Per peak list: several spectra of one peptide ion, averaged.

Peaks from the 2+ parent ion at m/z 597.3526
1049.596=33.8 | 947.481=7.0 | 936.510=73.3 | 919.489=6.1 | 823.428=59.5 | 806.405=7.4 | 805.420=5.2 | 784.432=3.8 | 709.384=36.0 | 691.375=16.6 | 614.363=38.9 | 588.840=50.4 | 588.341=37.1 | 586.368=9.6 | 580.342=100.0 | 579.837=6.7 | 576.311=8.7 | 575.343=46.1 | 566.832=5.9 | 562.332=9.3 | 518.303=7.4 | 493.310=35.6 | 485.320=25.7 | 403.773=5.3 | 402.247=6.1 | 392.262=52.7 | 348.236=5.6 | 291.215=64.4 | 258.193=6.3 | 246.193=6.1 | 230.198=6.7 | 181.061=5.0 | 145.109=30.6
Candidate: [+144.1021]-ILNESTTK[+144.1021]
Match probability: 0.99
Lower-ranked matches: none
Mods: an iTRAQ 4-plex tag on the N-terminus and an iTRAQ 4-plex tag on K8
Molecular formula: C46[13C]6H92N12[15N]2O17
Monoisotopic mass: 1192.6907 Da
Explained intensity: 82%
Order not fixed by the main ion series: none
Fragment ions:
y4: 580.342
y7: 936.510
y1: 291.215
y6: 823.428
y2: 392.262
precursor-NH3++: 588.840
b4: 614.363
precursor-H2O++: 588.341
y5: 709.384
y3: 493.310
tag ion: 145.109
b3: 485.320
y5-H2O: 691.375
a4: 586.368
y4-H2O: 562.332
y6-NH3: 806.405
a1: 230.198
b1: 258.193
y7-NH3: 919.489
y6-H2O: 805.420
b6-H2O: 784.432

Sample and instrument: Organism: Plasmodium falciparum. Note that fragmentation was by HCD.